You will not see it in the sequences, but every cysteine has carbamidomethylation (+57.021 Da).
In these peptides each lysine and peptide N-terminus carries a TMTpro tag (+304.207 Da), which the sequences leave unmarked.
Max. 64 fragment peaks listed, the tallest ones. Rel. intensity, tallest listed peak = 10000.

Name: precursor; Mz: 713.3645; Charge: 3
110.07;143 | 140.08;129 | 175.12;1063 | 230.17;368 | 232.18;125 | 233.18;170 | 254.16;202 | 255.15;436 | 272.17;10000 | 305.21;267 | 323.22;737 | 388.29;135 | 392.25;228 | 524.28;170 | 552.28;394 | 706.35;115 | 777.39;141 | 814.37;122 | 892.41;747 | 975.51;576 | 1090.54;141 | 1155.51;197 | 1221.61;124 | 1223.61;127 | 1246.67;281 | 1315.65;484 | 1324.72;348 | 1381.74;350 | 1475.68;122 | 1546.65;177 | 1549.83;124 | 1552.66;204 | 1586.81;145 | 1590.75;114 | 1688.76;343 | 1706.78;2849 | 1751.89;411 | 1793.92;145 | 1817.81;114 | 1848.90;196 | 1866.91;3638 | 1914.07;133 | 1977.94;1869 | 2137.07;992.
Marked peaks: {"y1": 175.12, "y2": 272.17, "y8": 814.37, "y9": 1246.67, "y13": 1586.81, "b1": 392.25, "b2": 552.28, "b4": 706.35, "b5": 777.39, "b6": 892.41, "b7": 1324.72, "b8": 1381.74, "b10": 1549.83, "b12": 1751.89, "b13": 1866.91, "y2-H2O": 254.16, "y2-NH3": 255.15, "b13-H2O": 1848.90, "a2": 524.28, "intact tag": 305.21}
Interpretation: SCPGADKGPASDDPR [99%]
Modifications: only the fixed ones | Chemical formula: C76[13C]14H146N22[15N]4O31S | Calculated mass: 2137.0719 Da | Share of listed intensity explained: 65% | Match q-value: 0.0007 | From protein: Protein kinase C beta type (Prkcb, P68403) | Location: 85-99 | Protein's organism: Rattus norvegicus | Observed mass: 2137.072 Da | Peptide ends: one end was not made by the enzyme

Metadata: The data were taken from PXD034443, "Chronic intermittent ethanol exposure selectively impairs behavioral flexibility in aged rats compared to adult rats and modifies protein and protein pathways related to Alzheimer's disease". Organism(s): Rattus norvegicus. Experimental condition: material: hippocampus; time: aged (70 weeks old at start); tmt mix: ethanol gavage and water gavage rats; fraction: 20. The proteins had been digested by trypsin. Mass spectrometer used: Q Exactive HF.